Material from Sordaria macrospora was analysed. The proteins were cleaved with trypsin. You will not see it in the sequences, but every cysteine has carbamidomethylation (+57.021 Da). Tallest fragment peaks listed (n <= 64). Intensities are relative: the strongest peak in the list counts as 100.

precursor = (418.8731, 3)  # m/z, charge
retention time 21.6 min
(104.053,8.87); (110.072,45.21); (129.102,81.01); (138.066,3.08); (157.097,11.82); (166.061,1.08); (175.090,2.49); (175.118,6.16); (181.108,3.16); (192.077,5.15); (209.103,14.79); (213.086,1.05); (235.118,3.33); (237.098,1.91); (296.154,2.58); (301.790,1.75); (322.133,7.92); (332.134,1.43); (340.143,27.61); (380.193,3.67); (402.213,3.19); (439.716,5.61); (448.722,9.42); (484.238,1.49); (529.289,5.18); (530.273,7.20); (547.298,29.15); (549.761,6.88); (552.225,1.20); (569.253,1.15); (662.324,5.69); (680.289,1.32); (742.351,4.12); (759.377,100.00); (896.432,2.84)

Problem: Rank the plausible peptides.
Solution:
  GVMAHPDQPFR [0.99]

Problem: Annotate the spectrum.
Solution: imm. M (104.053); imm. H (110.072); a2 (129.102); b2 (157.097); y1 (175.118); int AH-CO (181.108); int AH (209.103); int PD (213.086); int HP (235.118); int MAH (340.143); y6++ (380.193); y3-NH3 (402.213); y7-H2O++ (439.716); y7++ (448.722); y8++ (484.238); y4-H2O (529.289); y4-NH3 (530.273); y4 (547.298); y9++ (549.761); y5 (662.324); y6-NH3 (742.351); y6 (759.377); y7 (896.432)